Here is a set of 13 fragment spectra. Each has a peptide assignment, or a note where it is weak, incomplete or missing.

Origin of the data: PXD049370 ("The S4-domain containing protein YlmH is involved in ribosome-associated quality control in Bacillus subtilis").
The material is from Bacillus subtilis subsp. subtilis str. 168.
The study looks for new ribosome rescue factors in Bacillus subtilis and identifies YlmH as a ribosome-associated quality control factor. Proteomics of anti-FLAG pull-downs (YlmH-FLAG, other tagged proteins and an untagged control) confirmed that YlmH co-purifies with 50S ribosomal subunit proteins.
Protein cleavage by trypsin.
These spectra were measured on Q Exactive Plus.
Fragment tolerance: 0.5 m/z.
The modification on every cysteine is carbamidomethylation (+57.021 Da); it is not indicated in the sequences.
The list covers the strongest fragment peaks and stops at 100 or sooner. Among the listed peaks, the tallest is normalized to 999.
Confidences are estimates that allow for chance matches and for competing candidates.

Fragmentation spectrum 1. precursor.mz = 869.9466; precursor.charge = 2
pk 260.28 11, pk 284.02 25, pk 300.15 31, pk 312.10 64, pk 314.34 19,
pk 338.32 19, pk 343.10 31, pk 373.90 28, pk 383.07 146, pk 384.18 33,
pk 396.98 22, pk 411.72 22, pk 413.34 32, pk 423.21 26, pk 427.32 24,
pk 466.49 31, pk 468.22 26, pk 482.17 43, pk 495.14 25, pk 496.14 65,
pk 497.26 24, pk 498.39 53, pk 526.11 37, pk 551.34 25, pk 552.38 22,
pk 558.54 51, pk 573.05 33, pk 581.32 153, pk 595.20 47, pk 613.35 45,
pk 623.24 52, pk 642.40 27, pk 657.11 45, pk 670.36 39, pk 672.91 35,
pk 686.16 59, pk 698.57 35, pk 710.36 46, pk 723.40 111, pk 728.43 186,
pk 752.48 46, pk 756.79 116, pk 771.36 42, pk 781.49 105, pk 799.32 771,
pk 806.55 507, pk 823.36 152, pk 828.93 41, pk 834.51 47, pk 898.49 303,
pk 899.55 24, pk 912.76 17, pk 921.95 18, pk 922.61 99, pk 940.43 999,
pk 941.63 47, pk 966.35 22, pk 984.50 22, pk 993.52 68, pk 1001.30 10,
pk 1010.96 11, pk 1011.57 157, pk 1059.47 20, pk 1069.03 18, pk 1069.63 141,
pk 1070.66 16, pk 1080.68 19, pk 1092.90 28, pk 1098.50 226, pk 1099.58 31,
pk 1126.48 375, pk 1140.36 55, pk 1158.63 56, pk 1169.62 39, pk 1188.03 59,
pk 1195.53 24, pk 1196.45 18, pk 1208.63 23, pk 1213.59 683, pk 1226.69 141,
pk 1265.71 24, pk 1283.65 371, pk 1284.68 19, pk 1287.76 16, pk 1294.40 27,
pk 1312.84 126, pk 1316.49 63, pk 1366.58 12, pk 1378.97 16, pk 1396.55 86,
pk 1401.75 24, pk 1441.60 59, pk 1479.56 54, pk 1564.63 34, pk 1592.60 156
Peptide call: TGAIIGGASLVAM[Oxidation]DQYR (almost certain)
Peak identities: 581.32 = y4 | 799.32 = y6 | 898.49 = y7 | 1098.50 = y9 | 1169.62 = y10 | 1226.69 = y11 | 1283.65 = y12 | 642.40 = y12^2+ | 1396.55 = y13 | 343.10 = b4 | 940.43 = b11 | 1158.63 = b13 | 1401.75 = b15 | 1564.63 = b16 | 781.49 = y6-18 | 1208.63 = y11-18 | 1265.71 = y12-18 | 623.24 = b8-18 | 823.36 = b10-18 | 922.61 = b11-18 | 728.43 = y5 or b9 | 1011.57 = y8 or b12 | 899.55 = y7 M+1 | 941.63 = b11 M+1 | 1099.58 = y9 M+1 | 1284.68 = y12 M+1

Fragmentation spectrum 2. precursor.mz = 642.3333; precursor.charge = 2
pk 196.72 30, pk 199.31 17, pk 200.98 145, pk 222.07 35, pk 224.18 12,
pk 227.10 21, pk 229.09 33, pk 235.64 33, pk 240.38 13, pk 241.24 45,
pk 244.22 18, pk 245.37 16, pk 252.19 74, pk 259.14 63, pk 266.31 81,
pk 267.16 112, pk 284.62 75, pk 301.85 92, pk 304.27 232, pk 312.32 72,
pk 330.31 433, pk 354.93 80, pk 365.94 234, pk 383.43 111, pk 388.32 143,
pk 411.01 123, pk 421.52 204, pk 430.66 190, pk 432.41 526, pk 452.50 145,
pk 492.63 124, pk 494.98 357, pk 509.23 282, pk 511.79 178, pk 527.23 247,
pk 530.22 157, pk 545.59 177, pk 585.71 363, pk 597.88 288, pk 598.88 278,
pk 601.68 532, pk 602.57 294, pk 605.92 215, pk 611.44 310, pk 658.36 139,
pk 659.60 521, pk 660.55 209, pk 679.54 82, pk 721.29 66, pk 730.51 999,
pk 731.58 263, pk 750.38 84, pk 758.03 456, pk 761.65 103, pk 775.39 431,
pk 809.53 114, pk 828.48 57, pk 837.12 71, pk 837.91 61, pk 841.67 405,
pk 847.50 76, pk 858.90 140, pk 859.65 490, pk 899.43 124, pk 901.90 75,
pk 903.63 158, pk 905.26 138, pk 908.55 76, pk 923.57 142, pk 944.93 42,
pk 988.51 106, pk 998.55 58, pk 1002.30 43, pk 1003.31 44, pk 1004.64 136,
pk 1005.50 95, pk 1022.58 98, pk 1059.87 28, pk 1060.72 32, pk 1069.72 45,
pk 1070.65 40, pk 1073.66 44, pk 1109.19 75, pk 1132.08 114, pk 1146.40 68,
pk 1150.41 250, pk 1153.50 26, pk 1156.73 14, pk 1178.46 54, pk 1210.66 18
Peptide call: [Gln->pyro-Glu]-QIAEEAGGIKER (almost certain)
Peak identities: 304.27 = y2 | 432.41 = y3 | 545.59 = y4 | 659.60 = y6 | 330.31 = y6^2+ | 730.51 = y7 | 365.94 = y7^2+ | 859.65 = y8 | 430.66 = y8^2+ | 988.51 = y9 | 494.98 = y9^2+ | 660.55 = y6 M+1 | 731.58 = y7 M+1

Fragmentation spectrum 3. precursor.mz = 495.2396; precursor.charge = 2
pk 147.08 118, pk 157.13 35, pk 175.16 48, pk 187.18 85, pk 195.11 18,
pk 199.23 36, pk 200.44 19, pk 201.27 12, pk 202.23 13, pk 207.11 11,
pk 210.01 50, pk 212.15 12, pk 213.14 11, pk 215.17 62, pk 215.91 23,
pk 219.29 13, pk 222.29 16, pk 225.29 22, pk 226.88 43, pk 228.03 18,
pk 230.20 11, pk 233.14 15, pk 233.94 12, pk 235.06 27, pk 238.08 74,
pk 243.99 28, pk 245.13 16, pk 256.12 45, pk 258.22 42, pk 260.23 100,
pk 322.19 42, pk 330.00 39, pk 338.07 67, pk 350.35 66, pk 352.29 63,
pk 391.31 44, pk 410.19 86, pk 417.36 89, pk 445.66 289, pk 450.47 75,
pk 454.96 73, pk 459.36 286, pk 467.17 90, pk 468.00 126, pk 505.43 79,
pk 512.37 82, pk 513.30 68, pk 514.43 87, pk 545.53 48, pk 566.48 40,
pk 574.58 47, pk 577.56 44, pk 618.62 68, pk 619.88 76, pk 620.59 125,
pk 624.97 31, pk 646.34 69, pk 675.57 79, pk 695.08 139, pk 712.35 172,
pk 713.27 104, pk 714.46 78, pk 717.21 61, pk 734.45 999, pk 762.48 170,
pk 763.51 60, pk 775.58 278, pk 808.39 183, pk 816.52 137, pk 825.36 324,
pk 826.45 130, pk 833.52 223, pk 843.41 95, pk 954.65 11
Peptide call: no peptide assigned

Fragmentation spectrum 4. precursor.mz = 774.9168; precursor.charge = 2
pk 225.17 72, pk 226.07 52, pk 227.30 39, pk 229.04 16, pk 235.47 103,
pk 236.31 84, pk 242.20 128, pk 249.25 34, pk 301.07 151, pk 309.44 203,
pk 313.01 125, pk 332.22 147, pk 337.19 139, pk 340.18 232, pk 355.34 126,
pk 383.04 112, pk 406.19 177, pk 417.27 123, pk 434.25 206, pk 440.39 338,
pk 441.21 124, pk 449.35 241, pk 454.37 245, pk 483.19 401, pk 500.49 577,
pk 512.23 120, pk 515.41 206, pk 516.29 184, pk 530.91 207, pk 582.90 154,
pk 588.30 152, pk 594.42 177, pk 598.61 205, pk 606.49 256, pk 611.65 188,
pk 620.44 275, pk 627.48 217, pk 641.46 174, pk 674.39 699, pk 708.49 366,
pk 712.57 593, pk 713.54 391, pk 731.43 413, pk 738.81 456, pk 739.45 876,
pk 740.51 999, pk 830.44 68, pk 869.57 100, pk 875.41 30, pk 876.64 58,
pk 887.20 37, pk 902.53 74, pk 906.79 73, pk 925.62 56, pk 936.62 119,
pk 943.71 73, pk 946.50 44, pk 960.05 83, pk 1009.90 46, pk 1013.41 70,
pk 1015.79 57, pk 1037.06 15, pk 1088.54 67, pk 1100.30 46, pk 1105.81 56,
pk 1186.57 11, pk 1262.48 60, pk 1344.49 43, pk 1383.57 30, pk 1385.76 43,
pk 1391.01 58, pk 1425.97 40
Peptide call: unknown

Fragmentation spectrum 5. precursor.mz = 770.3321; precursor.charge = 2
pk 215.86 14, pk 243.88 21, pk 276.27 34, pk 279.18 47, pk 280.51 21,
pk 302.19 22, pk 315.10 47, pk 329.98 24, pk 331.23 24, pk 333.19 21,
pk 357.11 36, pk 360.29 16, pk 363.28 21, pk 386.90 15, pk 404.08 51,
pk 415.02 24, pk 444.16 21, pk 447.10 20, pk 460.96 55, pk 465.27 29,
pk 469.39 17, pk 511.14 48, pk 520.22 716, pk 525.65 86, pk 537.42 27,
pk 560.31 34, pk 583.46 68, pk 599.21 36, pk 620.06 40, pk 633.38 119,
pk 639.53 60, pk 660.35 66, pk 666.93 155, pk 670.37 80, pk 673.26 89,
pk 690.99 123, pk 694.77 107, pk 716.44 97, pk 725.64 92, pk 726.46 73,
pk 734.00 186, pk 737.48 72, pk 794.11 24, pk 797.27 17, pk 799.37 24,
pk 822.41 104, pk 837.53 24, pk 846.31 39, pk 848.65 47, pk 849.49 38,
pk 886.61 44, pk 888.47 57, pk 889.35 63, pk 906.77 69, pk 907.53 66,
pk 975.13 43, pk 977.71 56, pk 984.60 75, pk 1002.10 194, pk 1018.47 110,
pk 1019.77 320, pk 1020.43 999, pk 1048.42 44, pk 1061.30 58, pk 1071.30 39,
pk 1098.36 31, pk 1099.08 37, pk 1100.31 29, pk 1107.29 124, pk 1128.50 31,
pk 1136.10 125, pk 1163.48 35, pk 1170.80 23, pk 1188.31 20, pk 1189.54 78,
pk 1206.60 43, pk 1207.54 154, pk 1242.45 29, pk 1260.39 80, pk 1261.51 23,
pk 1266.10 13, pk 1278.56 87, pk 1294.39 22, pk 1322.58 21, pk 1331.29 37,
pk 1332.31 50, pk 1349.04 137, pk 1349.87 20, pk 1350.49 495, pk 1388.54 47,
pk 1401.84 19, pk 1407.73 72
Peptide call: no peptide assigned

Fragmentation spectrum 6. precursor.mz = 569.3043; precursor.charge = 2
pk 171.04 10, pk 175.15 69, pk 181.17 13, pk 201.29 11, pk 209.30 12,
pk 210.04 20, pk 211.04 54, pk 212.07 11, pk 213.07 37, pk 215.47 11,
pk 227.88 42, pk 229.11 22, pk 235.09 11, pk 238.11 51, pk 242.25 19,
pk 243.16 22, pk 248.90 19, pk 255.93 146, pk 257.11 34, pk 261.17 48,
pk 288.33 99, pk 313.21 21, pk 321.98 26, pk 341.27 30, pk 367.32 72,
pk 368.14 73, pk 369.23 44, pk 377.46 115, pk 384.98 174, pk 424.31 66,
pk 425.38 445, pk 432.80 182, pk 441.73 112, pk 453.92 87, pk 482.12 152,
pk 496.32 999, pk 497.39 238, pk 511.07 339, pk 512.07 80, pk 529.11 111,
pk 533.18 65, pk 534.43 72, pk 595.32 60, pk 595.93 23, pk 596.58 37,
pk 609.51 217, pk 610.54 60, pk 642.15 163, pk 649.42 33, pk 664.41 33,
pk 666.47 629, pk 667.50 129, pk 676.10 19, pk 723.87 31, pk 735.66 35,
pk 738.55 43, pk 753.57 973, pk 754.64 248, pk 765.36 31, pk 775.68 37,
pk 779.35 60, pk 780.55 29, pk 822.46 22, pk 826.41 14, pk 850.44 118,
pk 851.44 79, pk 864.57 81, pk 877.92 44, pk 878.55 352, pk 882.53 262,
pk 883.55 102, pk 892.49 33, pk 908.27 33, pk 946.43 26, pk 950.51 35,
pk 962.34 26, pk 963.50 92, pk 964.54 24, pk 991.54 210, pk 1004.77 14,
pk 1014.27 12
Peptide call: unknown

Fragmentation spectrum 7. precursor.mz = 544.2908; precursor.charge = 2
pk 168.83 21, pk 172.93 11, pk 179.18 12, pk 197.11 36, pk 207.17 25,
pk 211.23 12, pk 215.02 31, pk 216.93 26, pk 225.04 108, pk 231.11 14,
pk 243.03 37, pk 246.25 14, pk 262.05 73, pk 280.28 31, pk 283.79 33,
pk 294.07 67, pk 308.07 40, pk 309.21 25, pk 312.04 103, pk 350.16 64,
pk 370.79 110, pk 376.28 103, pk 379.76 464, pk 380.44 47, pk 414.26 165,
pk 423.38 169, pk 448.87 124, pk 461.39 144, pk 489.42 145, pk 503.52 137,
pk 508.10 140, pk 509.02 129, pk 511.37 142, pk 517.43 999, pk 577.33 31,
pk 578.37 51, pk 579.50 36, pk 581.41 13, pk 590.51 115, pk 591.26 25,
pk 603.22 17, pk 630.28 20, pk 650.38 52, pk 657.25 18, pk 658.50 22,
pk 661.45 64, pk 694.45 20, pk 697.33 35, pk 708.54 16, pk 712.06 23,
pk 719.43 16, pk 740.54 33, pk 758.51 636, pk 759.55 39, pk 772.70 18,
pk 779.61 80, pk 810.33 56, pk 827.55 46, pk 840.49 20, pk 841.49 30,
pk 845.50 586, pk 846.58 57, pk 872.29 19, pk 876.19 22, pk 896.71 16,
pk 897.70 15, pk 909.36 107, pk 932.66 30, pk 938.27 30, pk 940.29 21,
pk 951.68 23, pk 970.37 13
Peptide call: unidentified

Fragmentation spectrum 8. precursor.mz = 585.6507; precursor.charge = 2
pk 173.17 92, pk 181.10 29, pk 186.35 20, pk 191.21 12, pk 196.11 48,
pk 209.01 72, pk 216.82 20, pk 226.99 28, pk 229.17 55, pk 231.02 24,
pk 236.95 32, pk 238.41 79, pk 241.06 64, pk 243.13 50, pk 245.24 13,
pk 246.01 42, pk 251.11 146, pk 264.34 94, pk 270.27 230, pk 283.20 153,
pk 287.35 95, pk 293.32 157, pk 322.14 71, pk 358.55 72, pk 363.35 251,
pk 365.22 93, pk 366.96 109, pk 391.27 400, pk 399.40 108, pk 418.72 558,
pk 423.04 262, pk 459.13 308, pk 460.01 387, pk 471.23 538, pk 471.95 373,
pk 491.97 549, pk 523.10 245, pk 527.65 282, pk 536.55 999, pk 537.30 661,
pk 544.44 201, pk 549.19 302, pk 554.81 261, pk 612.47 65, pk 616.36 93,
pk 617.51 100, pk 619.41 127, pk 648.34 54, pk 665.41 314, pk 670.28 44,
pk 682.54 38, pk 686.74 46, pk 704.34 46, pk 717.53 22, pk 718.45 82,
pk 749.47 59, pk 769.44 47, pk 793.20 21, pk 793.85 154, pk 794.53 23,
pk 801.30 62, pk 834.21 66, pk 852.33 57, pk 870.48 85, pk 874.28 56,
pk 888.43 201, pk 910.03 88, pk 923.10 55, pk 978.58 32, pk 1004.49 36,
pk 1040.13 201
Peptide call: no confident match

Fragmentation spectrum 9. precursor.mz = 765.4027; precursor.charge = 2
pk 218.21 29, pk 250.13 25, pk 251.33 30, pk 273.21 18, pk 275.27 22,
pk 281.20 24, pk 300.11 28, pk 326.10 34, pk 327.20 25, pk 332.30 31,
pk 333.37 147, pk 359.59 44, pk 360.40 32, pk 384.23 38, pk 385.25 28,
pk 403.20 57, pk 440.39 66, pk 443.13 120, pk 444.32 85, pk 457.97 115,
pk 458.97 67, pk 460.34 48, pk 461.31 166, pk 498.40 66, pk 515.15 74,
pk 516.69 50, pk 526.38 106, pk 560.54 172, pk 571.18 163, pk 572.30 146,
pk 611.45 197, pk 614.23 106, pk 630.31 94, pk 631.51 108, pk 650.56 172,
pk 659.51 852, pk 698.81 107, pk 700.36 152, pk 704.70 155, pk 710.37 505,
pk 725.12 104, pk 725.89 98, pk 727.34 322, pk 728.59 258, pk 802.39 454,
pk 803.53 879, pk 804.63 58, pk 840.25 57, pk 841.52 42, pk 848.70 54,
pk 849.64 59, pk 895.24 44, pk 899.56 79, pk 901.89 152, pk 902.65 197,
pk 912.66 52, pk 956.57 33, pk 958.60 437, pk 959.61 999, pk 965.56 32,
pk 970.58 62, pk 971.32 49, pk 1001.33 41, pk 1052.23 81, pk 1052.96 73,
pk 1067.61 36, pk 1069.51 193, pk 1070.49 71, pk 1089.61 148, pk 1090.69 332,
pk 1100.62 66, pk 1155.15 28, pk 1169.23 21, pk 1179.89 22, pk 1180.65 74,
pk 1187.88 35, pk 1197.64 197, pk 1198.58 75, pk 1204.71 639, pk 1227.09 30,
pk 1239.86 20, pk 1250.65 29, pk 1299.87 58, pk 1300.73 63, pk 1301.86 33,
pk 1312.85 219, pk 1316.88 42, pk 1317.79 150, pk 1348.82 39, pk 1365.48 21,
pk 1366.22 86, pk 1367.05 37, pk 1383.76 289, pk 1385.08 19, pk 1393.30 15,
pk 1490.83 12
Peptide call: none found

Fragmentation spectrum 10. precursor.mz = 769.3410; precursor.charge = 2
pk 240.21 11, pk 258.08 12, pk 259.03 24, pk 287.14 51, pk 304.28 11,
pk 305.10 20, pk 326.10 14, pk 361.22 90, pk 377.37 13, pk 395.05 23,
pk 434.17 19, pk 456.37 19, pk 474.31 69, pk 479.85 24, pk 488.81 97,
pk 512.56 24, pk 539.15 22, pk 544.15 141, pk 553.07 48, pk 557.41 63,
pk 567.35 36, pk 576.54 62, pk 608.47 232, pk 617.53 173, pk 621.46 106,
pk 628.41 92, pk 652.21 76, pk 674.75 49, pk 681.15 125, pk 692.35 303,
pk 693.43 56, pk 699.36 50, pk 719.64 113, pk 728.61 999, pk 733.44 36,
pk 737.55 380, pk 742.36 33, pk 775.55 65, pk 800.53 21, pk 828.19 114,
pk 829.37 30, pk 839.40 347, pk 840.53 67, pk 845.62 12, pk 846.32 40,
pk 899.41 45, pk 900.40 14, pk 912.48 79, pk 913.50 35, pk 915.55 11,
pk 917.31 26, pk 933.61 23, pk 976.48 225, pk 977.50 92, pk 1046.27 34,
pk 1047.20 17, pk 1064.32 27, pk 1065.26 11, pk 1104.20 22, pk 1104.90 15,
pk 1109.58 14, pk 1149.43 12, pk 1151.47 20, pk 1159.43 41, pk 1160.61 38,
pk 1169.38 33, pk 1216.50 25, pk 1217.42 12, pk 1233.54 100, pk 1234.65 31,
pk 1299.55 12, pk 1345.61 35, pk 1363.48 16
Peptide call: none found

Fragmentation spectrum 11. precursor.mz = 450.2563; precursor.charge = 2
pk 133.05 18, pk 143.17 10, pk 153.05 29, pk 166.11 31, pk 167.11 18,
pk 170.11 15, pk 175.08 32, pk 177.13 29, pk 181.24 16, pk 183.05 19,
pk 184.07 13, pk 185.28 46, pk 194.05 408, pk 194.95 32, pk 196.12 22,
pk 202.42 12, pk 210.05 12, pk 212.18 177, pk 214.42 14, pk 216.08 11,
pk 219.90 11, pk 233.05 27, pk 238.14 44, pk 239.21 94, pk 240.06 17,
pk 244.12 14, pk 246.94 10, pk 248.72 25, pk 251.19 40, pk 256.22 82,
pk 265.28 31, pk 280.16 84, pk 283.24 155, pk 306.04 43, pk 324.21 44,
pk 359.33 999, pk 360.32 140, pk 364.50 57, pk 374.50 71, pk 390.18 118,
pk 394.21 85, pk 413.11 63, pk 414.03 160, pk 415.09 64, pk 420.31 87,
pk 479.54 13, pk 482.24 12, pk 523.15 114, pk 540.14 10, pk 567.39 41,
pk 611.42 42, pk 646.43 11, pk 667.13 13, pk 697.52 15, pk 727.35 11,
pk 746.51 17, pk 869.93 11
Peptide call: not identified

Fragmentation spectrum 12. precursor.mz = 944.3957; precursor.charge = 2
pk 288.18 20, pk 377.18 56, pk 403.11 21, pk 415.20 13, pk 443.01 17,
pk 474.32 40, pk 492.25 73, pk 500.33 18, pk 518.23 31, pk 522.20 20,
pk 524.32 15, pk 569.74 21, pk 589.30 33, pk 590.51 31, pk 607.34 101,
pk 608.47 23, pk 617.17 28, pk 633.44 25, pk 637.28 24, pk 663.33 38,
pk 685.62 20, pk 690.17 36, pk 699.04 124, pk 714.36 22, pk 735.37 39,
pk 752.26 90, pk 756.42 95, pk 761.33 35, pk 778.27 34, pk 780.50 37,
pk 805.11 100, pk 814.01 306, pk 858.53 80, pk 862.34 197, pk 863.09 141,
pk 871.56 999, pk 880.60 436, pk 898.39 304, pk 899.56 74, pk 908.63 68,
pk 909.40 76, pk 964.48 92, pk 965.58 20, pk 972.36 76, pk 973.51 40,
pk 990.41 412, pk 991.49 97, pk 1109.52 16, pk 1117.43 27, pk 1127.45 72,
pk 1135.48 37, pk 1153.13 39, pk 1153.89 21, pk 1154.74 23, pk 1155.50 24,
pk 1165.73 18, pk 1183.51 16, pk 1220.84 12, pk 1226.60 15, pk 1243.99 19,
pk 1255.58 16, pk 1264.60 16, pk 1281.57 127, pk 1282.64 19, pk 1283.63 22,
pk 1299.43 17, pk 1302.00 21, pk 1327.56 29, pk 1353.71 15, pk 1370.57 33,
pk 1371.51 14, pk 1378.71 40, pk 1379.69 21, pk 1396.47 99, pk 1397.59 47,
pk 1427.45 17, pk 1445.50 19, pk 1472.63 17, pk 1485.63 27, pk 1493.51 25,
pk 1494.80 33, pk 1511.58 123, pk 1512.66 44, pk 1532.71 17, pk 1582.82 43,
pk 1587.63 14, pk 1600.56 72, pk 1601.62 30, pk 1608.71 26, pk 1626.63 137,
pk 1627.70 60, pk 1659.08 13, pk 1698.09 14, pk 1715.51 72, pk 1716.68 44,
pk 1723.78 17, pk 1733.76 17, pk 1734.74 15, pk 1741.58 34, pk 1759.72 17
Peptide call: no reliable match

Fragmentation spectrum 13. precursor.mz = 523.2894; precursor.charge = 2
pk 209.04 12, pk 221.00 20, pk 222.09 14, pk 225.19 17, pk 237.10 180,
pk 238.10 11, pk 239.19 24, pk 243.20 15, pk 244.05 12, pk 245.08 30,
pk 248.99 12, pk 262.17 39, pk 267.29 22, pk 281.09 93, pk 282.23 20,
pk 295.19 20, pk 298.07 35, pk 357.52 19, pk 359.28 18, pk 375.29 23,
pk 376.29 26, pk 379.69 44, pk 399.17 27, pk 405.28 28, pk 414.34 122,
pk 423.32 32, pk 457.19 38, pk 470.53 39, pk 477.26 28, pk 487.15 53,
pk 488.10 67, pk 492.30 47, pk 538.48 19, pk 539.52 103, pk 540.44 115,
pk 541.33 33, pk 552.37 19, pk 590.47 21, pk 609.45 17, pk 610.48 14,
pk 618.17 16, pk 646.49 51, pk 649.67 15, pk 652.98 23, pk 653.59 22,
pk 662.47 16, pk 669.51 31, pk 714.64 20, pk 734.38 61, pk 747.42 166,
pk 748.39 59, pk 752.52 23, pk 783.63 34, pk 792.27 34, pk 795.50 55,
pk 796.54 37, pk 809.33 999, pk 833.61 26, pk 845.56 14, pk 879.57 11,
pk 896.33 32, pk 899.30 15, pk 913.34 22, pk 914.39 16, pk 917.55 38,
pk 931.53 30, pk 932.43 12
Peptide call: no peptide assigned